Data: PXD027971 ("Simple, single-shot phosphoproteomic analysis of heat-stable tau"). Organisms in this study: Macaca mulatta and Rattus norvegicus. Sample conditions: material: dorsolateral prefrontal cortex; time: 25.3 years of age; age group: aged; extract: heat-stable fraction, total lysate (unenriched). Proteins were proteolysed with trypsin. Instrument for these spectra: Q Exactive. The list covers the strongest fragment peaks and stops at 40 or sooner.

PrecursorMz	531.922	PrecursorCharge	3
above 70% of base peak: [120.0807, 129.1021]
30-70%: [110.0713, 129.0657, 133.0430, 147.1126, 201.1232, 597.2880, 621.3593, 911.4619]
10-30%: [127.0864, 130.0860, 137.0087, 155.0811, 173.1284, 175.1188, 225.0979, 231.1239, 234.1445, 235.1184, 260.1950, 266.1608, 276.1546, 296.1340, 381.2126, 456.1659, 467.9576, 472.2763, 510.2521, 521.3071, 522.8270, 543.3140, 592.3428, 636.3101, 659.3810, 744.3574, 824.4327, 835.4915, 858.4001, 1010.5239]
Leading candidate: GAC(cam)ASHVSTMANFLK
Match probability: 0.99
Mods: carbamidomethylation on C3
Intensity explained: 55%
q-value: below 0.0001
Peak assignments:
immonium H	110.0713
immonium F	120.0807
b2	129.0657
y1-H2O	129.1021
y1-NH3	130.0860
immonium C(cam)	133.0430
y1	147.1126
y2	260.1950
internal-ASH	296.1340
internal-C(cam)ASH	456.1659
y4	521.3071
y5	592.3428
y7	824.4327
y8	911.4619
y9	1010.5239
Probable co-eluting peptide: KHPDASVNFSEFSK, 3+, precursor 531.60. Ions: y2 234.1445, b2 266.1608, y3 381.2126, y4 510.2521, y5 597.2880, b6 636.3101, y6 744.3574, y7 858.4001